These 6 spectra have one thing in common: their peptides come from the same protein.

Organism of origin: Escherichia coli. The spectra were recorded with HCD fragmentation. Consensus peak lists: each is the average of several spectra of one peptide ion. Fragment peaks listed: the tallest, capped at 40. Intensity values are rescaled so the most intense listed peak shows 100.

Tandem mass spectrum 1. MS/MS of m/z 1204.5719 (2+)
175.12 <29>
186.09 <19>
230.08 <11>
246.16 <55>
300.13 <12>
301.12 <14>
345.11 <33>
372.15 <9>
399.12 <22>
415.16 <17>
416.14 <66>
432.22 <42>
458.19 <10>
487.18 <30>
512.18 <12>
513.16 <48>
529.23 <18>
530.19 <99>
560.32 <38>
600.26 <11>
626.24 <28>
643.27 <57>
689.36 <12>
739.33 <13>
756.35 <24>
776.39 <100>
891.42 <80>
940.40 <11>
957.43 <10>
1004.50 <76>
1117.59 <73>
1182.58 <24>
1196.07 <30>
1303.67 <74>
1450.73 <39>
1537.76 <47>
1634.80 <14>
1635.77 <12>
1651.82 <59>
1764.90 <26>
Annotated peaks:
| m/z | ion |
|---|---|
| 175.12 | y1 |
| 246.16 | y2 |
| 432.22 | y4 |
| 560.32 | y5 |
| 689.36 | y6 |
| 776.39 | y7 |
| 891.42 | y8 |
| 1004.50 | y9 |
| 1117.59 | y10 |
| 1303.67 | y11 |
| 1450.73 | y12 |
| 1537.76 | y13 |
| 1651.82 | y14 |
| 1764.90 | y15 |
| 416.14 | b4 |
| 1634.80 | y14-17 |
| 399.12 | b4-17 |
| 513.16 | b5-18 |
| 626.24 | b6-18 |
| 739.33 | b7-18 |
| 940.40 | b9-18 |
| 1196.07 | p-17^2 |
| 186.09 | internal AN |
| 345.11 | internal AND(co2) |
Proposed peptide: AAND(co2)DLLNSFWLLDSEKGEAR, probability 0.99

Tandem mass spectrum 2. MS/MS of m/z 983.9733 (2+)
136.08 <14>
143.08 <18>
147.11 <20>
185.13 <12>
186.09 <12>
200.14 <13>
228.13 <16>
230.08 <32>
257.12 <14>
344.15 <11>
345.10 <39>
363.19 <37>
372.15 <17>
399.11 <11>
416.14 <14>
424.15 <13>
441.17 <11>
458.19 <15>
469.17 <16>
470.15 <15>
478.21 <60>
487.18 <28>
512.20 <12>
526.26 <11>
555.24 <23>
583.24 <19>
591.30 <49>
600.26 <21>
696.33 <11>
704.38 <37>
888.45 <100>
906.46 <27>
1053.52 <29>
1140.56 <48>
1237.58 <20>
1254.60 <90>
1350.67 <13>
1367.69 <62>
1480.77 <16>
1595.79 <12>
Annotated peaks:
| m/z | ion |
|---|---|
| 147.11 | y1 |
| 363.19 | y3 |
| 478.21 | y4 |
| 591.30 | y5 |
| 704.38 | y6 |
| 906.46 | y7 |
| 1053.52 | y8 |
| 1140.56 | y9 |
| 1254.60 | y10 |
| 1367.69 | y11 |
| 1480.77 | y12 |
| 1595.79 | y13 |
| 143.08 | b2 |
| 257.12 | b3 |
| 372.15 | b4 |
| 487.18 | b5 |
| 600.26 | b6 |
| 888.45 | y7-18 |
| 1237.58 | y10-17 |
| 1350.67 | y11-17 |
| 469.17 | b5-18 |
| 470.15 | b5-17 |
| 583.24 | b6-17 |
| 696.33 | b7-17 |
| 186.09 | internal AN |
| 200.14 | internal LN-28 |
| 228.13 | internal LN |
| 230.08 | internal ND |
| 344.15 | internal DDL |
| 345.10 | internal NDD |
| 416.14 | internal ANDD |
| 458.19 | internal NDDL |
Proposed peptide: AANDDLLNSFW(ox)LLDSEK, probability 0.99

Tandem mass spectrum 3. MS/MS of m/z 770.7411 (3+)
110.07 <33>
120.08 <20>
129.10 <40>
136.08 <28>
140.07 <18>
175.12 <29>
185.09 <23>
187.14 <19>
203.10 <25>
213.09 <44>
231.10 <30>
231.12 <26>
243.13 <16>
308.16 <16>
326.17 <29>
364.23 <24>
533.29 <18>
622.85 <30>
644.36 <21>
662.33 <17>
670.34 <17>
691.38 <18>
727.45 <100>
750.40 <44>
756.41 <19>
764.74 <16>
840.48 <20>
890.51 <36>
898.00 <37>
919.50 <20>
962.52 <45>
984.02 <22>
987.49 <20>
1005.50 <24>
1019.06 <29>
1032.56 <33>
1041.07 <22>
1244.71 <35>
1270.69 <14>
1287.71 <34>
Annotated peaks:
| m/z | ion |
|---|---|
| 175.12 | y1 |
| 727.45 | y6 |
| 364.23 | y6^2 |
| 890.51 | y7 |
| 1244.71 | y10 |
| 622.85 | y10^2 |
| 691.38 | y11^2 |
| 840.48 | y14^2 |
| 898.00 | y15^2 |
| 962.52 | y16^2 |
| 1019.06 | y17^2 |
| 764.74 | p-18^3 |
| 243.13 | internal LE |
| 110.07 | imm H |
| 136.08 | imm Y |
Proposed peptide: ET(carb)LEDAVKHPEKYPQLTIR, probability 0.99

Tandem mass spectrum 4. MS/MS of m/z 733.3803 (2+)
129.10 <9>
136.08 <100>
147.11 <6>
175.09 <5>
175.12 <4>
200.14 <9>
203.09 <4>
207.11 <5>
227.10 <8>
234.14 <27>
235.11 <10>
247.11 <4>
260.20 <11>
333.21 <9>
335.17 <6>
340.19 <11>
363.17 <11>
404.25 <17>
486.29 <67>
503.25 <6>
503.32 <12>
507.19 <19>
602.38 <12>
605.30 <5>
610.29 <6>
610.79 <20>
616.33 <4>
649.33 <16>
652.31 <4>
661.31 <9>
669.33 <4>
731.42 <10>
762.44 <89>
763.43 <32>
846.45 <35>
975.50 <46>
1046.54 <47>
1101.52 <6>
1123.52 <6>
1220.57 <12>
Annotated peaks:
| m/z | ion |
|---|---|
| 147.11 | y1 |
| 234.14 | y2 |
| 333.21 | y3 |
| 404.25 | y4 |
| 503.32 | y5 |
| 602.38 | y6 |
| 731.42 | y7 |
| 846.45 | y8 |
| 975.50 | y9 |
| 1046.54 | y10 |
| 605.30 | y11^2 |
| 669.33 | y13^2 |
| 200.14 | b2 |
| 129.10 | y1-18 |
| 486.29 | y5-17 |
| 207.11 | internal YA-28 |
| 235.11 | internal YA |
| 363.17 | internal AGYA |
| 136.08 | imm Y |
Proposed peptide: KAGYAEDEVVAVSK, probability 0.99

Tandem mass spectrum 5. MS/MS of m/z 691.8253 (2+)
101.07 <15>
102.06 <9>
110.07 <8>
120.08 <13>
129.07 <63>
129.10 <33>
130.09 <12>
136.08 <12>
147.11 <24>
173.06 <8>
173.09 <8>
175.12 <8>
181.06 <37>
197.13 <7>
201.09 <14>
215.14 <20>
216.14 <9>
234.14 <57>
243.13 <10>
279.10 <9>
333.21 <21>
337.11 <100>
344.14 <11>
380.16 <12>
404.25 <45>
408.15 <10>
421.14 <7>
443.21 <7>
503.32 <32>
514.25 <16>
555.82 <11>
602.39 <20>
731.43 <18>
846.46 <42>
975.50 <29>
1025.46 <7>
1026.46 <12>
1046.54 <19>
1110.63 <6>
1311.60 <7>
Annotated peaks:
| m/z | ion |
|---|---|
| 147.11 | y1 |
| 234.14 | y2 |
| 333.21 | y3 |
| 404.25 | y4 |
| 503.32 | y5 |
| 602.39 | y6 |
| 731.43 | y7 |
| 846.46 | y8 |
| 975.50 | y9 |
| 1046.54 | y10 |
| 1311.60 | y12 |
| 129.07 | b2 |
| 337.11 | b3 |
| 408.15 | b4 |
| 129.10 | y1-18 |
| 130.09 | y1-17 |
| 216.14 | y2-18 |
| 101.07 | a2 |
| 380.16 | a4 |
| 173.09 | internal AE-28 |
| 201.09 | internal AE |
| 344.14 | internal DEV |
| 443.21 | internal DEVV |
| 102.06 | imm E |
| 136.08 | imm Y |
Proposed peptide: AGY(no2)AEDEVVAVSK, probability 0.99

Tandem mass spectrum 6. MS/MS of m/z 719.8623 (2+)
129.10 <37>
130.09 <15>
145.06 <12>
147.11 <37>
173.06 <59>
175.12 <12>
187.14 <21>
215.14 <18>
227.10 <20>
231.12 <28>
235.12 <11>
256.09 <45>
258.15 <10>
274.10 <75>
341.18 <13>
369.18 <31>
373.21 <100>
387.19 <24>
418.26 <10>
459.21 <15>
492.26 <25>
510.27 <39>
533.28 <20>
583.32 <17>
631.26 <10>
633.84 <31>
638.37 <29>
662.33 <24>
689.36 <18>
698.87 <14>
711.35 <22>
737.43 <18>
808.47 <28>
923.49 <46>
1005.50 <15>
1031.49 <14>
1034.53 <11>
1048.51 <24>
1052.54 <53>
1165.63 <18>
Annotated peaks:
| m/z | ion |
|---|---|
| 147.11 | y1 |
| 373.21 | y3 |
| 510.27 | y4 |
| 638.37 | y5 |
| 737.43 | y6 |
| 808.47 | y7 |
| 923.49 | y8 |
| 1052.54 | y9 |
| 1165.63 | y10 |
| 583.32 | y10^2 |
| 633.84 | y11^2 |
| 173.06 | b1 |
| 274.10 | b2 |
| 387.19 | b3 |
| 631.26 | b5 |
| 129.10 | y1-18 |
| 130.09 | y1-17 |
| 258.15 | y2-18 |
| 492.26 | y4-18 |
| 1034.53 | y9-18 |
| 256.09 | b2-18 |
| 369.18 | b3-18 |
| 1048.51 | b9-18 |
| 145.06 | a1 |
| 711.35 | p-17^2 |
| 187.14 | internal TL-28 |
| 215.14 | internal TL |
| 227.10 | internal PE |
| 235.12 | internal HP |
| 459.21 | internal TLED |
Proposed peptide: (carb)-ETLEDAVKHPEK, probability 0.99

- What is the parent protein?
  Autonomous glycyl radical cofactor (grcA, P68066).

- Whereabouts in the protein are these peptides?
  AANDDLLNSFWLLDSEK (10-26), AANDDLLNSFWLLDSEKGEAR (10-30), KAGYAEDEVVAVSK (35-48), AGYAEDEVVAVSK (36-48), ETLEDAVKHPEK (81-92), ETLEDAVKHPEKYPQLTIR (81-99).

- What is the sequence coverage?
  43% (54 of 127 residues).